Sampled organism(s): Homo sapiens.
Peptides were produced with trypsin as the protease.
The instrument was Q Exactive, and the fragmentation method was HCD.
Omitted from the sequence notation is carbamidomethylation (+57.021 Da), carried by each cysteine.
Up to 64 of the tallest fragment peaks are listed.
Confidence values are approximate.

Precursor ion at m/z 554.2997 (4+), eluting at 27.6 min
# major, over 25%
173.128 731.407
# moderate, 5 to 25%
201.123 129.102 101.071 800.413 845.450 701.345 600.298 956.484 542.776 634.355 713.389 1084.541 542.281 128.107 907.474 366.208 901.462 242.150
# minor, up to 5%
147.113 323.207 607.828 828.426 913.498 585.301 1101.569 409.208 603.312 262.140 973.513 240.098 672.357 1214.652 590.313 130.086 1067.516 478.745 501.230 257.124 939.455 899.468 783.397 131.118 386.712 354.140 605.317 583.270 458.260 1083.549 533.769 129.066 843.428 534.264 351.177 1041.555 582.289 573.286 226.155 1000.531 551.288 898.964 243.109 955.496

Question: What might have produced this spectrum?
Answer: TVTVKEDQVLQQNPPKFDK (0.99)

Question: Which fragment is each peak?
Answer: 101.071: Imm-Q, 129.102: y1-18, 130.086: y1-17, 147.113: y1, 173.128: a2, 201.123: b2, 226.155: int(PK), 242.150: int(LQ), 243.109: int(QN), 257.124: int(QQ), 262.140: y2, 323.207: int(PPK), 366.208: y6^2, 409.208: y3, 458.260: int(TVKE), 478.745: y8-17^2, 501.230: int(KEDQ), 542.281: y9-18^2, 542.776: y9-17^2, 551.288: y9^2, 585.301: int(PPKFD), 605.317: y15^3, 607.828: y10^2, 634.355: y5, 731.407: y6, 828.426: y7-17, 843.428: y14^2, 845.450: y7, 898.964: y15-17^2, 899.468: y15-17^2+i, 901.462: b8, 907.474: y15^2, 955.496: y8-18, 956.484: y8-17, 973.513: y8, 1000.531: b9, 1083.549: y9-18, 1084.541: y9-17, 1101.569: y9, 1214.652: y10

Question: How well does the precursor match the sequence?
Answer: Taking 554.2996 as the calculated m/z, the error equals +0.2 ppm.

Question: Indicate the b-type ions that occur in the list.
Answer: b2, b8 and b9.